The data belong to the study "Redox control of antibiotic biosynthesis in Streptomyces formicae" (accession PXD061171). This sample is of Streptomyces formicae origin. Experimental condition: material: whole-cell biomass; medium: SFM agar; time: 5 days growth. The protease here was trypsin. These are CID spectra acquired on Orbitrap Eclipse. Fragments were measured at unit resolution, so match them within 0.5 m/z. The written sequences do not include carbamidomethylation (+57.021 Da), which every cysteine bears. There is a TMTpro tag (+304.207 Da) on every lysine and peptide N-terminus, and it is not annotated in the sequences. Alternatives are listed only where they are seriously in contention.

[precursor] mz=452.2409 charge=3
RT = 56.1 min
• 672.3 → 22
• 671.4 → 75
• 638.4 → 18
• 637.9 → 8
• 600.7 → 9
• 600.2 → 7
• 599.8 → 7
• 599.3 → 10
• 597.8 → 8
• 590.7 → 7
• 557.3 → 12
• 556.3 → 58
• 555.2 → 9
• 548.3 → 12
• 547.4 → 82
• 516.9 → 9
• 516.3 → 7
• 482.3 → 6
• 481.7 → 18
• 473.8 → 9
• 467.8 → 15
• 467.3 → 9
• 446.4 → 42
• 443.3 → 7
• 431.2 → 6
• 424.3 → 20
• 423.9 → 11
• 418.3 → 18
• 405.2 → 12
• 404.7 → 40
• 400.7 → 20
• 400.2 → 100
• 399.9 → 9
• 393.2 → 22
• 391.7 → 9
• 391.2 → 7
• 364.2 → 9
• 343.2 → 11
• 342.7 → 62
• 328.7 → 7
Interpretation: IEHDYFAR
Confidence: almost certain, 99%
Formula: C56[13C]7H92N14[15N]2O17 | Share of listed intensity explained: 70% | Bonds covered: 7 of 7 | Measured neutral mass: 1353.701 Da
Peak annotations:
342.7	b3^2
393.2	y3
400.2	b4^2
404.7	y6^2
418.3	b1
446.4	prec-H2O^3
481.7	b5^2
547.4	b2
548.3	b2 iso1
555.2	b6^2
556.3	y4
557.3	y4 iso1
590.7	b7^2
671.4	y5
672.3	y5 iso1